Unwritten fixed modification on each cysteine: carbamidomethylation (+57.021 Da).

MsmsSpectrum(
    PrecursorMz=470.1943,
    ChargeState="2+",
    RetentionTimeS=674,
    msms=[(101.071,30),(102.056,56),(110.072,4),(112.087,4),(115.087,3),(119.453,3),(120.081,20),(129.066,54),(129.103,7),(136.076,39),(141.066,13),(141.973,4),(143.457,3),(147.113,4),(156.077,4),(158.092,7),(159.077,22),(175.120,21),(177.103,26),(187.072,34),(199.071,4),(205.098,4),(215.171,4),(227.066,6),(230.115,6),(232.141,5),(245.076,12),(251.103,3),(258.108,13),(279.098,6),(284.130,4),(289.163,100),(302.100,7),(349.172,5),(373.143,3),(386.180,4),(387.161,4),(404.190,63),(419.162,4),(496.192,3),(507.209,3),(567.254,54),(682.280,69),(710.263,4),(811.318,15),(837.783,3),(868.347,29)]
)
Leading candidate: AGEDYDGGR
ID confidence: confident
Mass error: +1.1 ppm; Share of listed intensity explained: 84%; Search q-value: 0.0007; Order not fixed by the main ion series: none
Matched peaks:
175.120	y1
232.141	y2
289.163	y3
404.190	y4
567.254	y5
284.130	y5^2
682.280	y6
811.318	y7
868.347	y8
129.066	b2
258.108	b3
158.092	y1-NH3
386.180	y4-H2O
387.161	y4-NH3
101.071	a2
230.115	a3
159.077	GE-CO internal
187.072	GE internal
227.066	ED-H2O internal
245.076	ED internal
251.103	DY-CO internal
279.098	DY internal
302.100	GED internal
102.056	immonium E
112.087	immonium R-NH3
136.076	immonium Y

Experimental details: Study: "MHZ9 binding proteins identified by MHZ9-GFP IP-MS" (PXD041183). Source organism: Oryza sativa. Experimental condition: material: etiolated seedlings; treatment: ethylene; dose: 10 μL/L; time: 8 h ethylene, 2-day-old seedlings; extract: GFP-Trap immunoprecipitation. Digestion protease: trypsin. MS instrument: Q Exactive.